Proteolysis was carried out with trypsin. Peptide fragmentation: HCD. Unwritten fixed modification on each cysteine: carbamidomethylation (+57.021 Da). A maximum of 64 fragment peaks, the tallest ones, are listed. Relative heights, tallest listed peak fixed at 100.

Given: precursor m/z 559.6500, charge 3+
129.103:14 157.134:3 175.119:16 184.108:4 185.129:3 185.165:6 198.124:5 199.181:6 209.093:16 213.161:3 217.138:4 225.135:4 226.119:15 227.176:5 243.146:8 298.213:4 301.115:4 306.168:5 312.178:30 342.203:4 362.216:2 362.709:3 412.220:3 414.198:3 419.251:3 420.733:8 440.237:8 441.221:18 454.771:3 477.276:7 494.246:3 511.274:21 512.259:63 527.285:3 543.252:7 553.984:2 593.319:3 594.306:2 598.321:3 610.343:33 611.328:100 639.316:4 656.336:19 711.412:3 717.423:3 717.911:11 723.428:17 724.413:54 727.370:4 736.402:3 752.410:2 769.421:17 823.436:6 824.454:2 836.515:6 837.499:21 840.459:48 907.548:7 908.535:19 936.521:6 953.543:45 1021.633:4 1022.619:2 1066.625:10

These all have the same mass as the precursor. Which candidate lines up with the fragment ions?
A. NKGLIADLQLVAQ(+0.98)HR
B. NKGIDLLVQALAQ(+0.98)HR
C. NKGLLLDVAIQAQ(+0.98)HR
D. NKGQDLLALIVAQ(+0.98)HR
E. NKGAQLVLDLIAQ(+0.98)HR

Select D (NKGQDLLALIVAQ(+0.98)HR). Matched b and y ion counts: 13 for A, 6 for B, 6 for C, 22 for D and 7 for E.

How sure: 85%
Runners-up: KNGQDLLALIVAQ(+0.98)HR [5%]
Assigned peaks for the first candidate: [(175.119, "y1"), (312.178, "y2"), (441.221, "y3"), (512.259, "y4"), (611.328, "y5"), (306.168, "y5^2+"), (724.413, "y6"), (362.709, "y6^2+"), (837.499, "y7"), (419.251, "y7^2+"), (908.535, "y8"), (454.771, "y8^2+"), (717.911, "y13^2+"), (243.146, "b2"), (543.252, "b5"), (656.336, "b6"), (769.421, "b7"), (840.459, "b8"), (420.733, "b8^2+"), (953.543, "b9"), (477.276, "b9^2+"), (1066.625, "b10"), (494.246, "y4-H2O"), (594.306, "y5-NH3"), (225.135, "b2-H2O"), (226.119, "b2-NH3"), (639.316, "b6-NH3"), (823.436, "b8-NH3"), (412.220, "b8-NH3^2+"), (936.521, "b9-NH3"), (553.984, "prec-NH3^3+"), (157.134, "internal-LA-CO"), (185.129, "internal-LA"), (185.165, "internal-IV-CO"), (199.181, "internal-LL-CO"), (213.161, "internal-IV"), (227.176, "internal-LL"), (298.213, "internal-LLA"), (301.115, "internal-GQD"), (342.203, "internal-DLL"), (414.198, "internal-GQDL")]